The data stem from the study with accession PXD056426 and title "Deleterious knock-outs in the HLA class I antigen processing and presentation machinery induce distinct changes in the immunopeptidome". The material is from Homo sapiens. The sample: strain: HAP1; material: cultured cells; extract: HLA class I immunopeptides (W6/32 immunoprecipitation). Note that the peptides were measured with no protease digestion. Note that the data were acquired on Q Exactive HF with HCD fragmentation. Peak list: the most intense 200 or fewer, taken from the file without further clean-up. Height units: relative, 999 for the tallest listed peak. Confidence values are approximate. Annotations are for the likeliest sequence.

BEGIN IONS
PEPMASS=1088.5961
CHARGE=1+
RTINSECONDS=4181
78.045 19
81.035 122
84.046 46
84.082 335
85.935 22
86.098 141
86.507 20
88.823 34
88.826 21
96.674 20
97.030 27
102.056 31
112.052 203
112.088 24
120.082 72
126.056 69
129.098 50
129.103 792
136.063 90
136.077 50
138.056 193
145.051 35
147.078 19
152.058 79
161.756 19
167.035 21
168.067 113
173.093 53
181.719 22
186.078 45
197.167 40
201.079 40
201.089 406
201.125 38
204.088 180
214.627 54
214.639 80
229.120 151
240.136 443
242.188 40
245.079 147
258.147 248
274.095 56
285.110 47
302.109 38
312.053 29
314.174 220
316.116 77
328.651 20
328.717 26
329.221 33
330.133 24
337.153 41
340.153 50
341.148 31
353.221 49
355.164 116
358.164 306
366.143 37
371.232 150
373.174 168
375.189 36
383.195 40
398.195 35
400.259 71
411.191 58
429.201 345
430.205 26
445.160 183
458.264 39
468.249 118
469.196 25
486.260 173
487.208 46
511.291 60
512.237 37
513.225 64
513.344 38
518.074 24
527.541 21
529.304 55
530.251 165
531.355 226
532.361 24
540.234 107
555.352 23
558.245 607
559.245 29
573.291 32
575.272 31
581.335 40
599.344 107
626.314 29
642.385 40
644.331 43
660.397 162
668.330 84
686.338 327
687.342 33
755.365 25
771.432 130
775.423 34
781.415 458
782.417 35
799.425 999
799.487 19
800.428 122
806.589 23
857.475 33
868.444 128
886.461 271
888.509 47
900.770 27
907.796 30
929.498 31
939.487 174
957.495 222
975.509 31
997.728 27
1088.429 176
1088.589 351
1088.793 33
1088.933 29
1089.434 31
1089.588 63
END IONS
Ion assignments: 84.046 immonium E-H2O, 84.082 immonium K-NH3, 86.098 immonium L/I, 102.056 immonium E, 173.093 a2+, 201.089 b2+, 201.125 int. IS, 229.120 int. LD, 240.136 int. EK-H2O, 242.188 int. KI, 245.079 int. DE, 258.147 int. EK, 314.174 b3+, 329.221 int. KIS, 340.153 int. ELD-H2O, 353.221 int. EKI-H2O, 355.164 int. DEK-H2O, 358.164 int. ELD, 371.232 int. EKI, 373.174 int. DEK, 400.259 int. KISA, 429.201 b4+, 430.205 b4+ 13C, 458.264 int. EKIS, 486.260 int. LDEK, 487.208 int. ELDE, 513.344 y5-H2O+, 530.251 a5+, 531.355 y5+, 532.361 y5+ 13C, 540.234 b5-H2O+, 558.245 b5+, 559.245 b5+ 13C, 642.385 y6-H2O+, 660.397 y6+, 668.330 b6-H2O+, 686.338 b6+, 687.342 b6+ 13C, 771.432 a7+, 775.423 y7+, 781.415 b7-H2O+, 782.417 b7-H2O+ 13C, 799.425 b7+, 800.428 b7+ 13C, 868.444 b8-H2O+, 886.461 b8+, 888.509 y8+, 929.498 a9+, 939.487 b9-H2O+, 957.495 b9+, 1088.589 prec+
Best candidate: AELDEKISAL (prob. 99%)
PTMs: none | Chemical formula: C47H81N11O18 | Monoisotopic mass: 1087.5761 Da | Share of listed intensity explained: 65% | Backbone bonds with an ion: 8 of 9 | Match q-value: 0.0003